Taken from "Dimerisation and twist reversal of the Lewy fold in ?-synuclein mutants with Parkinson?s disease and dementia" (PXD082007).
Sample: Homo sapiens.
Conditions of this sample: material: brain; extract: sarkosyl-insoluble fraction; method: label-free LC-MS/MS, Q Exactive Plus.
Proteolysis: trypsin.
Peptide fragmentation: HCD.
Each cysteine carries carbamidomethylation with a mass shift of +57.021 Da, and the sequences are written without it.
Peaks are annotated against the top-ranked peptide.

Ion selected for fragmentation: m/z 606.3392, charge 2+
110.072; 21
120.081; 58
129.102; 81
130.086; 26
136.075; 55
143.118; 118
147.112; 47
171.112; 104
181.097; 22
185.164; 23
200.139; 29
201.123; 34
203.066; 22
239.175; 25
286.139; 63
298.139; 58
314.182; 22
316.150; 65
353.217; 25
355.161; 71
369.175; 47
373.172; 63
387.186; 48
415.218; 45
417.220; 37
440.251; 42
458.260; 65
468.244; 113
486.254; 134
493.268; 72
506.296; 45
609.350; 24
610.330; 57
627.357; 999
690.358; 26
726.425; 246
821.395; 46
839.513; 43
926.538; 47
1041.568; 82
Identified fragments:
y4	417.220
y6 +PI	627.357
y6++	314.182
y7 +V	726.425
y8 +L	839.513
y9 +S	926.538
y10 +D	1041.568
b2 +AV	171.112
b3 +D	286.139
b4 +S	373.172
b5 +L	486.254
y6-NH3	610.330
b4-H2O	355.161
b5-H2O	468.244
a2	143.118
a5	458.260
int. SL	201.123
int. DS	203.066
int. DSL-H2O	298.139
int. DSL	316.150
int. VDSL	415.218
Candidates, best first:
1) AVDSLVPIGRGQ, 99%
Molecular formula: C52H90N16O17; Calculated mass: 1210.6670 Da; Error: -2.6 ppm; Share of listed intensity explained: 77%; Cleavages seen: 6 of 11; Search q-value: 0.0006; Organism: Homo sapiens; Precursor neutral mass: 1210.664 Da; Cleavage: one end was not made by the enzyme